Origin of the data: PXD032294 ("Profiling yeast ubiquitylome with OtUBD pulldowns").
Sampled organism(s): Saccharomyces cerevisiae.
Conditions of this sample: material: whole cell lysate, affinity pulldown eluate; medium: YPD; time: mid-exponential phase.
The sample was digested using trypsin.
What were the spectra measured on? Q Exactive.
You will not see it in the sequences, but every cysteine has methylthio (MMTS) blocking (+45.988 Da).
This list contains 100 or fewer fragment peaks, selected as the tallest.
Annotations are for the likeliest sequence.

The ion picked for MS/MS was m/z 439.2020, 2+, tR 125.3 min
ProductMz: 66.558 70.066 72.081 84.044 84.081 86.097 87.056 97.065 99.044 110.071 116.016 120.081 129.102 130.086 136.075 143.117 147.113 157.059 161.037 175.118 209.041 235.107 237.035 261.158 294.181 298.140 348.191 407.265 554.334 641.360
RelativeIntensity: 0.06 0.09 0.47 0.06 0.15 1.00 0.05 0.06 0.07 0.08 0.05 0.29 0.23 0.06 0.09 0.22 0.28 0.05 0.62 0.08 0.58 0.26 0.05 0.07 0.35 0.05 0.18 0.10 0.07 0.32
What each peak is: y1 at 147.113 | y2 at 294.181 | y3 at 407.265 | y4 at 554.334 | y5 at 641.360 | b2 at 237.035 | y1-H2O at 129.102 | y1-NH3 at 130.086 | a2 at 209.041 | internal-SF at 235.107 | internal-FL at 261.158 | internal-SFL at 348.191 | immonium K-NH3 at 84.081 | immonium L/I at 86.097 | immonium F at 120.081
Possible peptides:
* SCSFLFK, 0.99
Mods: only the fixed ones | Theoretical neutral mass: 876.3874 Da | Error: +2.4 ppm | Share of listed intensity explained: 65% | Cleavages seen: 5 of 6 | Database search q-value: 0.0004 | Taxon: Saccharomyces cerevisiae | Order not shown by the fragments: S1-C2